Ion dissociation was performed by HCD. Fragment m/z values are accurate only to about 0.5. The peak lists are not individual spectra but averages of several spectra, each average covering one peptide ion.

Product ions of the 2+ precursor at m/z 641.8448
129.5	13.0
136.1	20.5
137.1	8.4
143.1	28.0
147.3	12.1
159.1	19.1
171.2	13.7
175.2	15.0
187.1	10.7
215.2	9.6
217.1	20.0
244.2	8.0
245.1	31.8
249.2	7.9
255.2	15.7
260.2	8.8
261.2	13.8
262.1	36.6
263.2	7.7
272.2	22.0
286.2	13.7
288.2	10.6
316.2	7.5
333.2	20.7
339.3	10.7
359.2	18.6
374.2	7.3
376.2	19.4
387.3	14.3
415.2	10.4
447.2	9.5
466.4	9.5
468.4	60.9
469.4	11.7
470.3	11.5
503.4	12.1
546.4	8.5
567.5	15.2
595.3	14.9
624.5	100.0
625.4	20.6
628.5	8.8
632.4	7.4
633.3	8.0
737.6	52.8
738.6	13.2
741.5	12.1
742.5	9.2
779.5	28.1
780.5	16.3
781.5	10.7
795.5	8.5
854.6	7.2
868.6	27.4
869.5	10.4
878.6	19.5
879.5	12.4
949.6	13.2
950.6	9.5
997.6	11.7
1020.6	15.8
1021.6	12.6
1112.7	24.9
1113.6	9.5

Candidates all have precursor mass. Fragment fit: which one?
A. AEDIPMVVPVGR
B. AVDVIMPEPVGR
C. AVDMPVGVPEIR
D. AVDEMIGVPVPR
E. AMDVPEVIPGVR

Choice D (AVDEMIGVPVPR).

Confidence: 99%
What each peak is: 175.2 [y1+], 272.2 [y2+], 468.4 [y4+], 567.5 [y5+], 624.5 [y6+], 737.6 [y7+], 868.6 [y8+], 997.6 [y9+], 1112.7 [y10+], 171.2 [b2+], 286.2 [b3+], 415.2 [b4+], 546.4 [b5+], 255.2 [y2-NH3+], 387.3 [a4+], 469.4 [y4+ M+1], 625.4 [y6+ M+1], 738.6 [y7+ M+1], 869.5 [y8+ M+1], 1113.6 [y10+ M+1]